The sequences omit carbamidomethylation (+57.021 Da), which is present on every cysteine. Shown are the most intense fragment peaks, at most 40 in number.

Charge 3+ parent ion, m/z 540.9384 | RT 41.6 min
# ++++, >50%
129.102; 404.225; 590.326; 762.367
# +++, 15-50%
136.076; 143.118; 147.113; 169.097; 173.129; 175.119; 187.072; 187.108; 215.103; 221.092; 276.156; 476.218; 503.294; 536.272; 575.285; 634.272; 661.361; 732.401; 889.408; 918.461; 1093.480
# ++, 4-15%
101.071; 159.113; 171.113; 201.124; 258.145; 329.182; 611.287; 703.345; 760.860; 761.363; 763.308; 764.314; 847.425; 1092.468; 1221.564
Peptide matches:
1. TVQM[Oxidation]VQADAASVGATR: firm
PTMs: oxidation on M4
Precursor mass error: -0.2 ppm
Matched intensity: 54%
Measured neutral mass: 1619.793 Da
Stretches of unproven order: T1-V2, G13-T15
Assignments: y4 = 404.225; y6 = 590.326; a2 = 173.129; y7 = 661.361; y5 = 503.294; y1 = 175.119; internal SV = 187.108; b4 = 476.218; b5 = 575.285; internal SV-H2O = 169.097; b8 = 889.408; internal AD = 187.072; y8 = 732.401; y10 = 918.461; internal SV-CO = 159.113; b6 = 703.345; internal ASV = 258.145; b2 = 201.124; y9 = 847.425; imm(Q) = 101.071; b3 = 329.182

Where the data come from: Proteins were digested with trypsin. Instrument and fragmentation method: Q Exactive HF, HCD.